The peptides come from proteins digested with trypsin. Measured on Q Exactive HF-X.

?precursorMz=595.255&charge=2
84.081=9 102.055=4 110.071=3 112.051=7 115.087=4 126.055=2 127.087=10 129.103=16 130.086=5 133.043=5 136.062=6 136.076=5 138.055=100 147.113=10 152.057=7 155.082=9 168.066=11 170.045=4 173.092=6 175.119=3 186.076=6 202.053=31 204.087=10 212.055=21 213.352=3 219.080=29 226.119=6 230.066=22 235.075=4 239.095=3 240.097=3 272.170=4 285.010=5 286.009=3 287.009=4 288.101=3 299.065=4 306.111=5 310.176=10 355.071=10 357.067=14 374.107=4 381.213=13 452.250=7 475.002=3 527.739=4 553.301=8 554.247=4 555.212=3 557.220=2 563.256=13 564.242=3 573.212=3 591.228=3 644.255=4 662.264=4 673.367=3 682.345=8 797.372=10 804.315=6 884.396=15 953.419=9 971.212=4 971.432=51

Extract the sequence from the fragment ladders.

The 2+ precursor at m/z 595.255 corresponds to a neutral mass of 1188.495 Da.

y series | from C-terminus | start H2O + H+ (19.018):
y1 147.113: +128.095 = K
y2 310.176: +163.063 = Y
y3 381.213: +71.037 = A
y4 452.250: +71.037 = A
y5 553.301: +101.051 = T
y6 682.345: +129.044 = E
y7 797.372: +115.027 = a gap consistent with D
y8 884.396: +87.024 = S
y9 971.432: +87.036 = S
From the final y ion to the full peptide (MH+): 218.07 = a gap consistent with A + M(+15.99), or M + S

Reading from the N-terminal end, the b series starts at a proton (1.007):
b2 219.080: +218.073 = a gap consistent with A + M(+15.99), or M + S
b3 306.111: +87.031 = S

So far the sequence reads {218.073}SS{115.027}ETAAYK, with masses in place of the unread parts.

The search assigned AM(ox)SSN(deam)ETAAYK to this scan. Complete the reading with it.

218.073 = AM(ox) (calculated 218.073)
115.027 = N(deam) (calculated 115.027)
Peptide mass: 1188.497 Da (calculated).

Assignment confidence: 99%
Explained peaks: 84.081 is imm K-NH3 | 102.055 is imm E | 129.103 is y1-H2O | 130.086 is y1-NH3 | 136.076 is imm Y | 147.113 is y1 | 155.082 is b2-CH4SO | 219.080 is b2 | 288.101 is b3-H2O | 306.111 is b3 | 310.176 is y2 | 381.213 is y3 | 452.250 is y4 | 553.301 is y5 | 563.256 is prec-CH4SO²⁺ | 573.212 is b6-CH4SO | 682.345 is y6 | 797.372 is y7 | 884.396 is y8 | 953.419 is y9-H2O | 971.432 is y9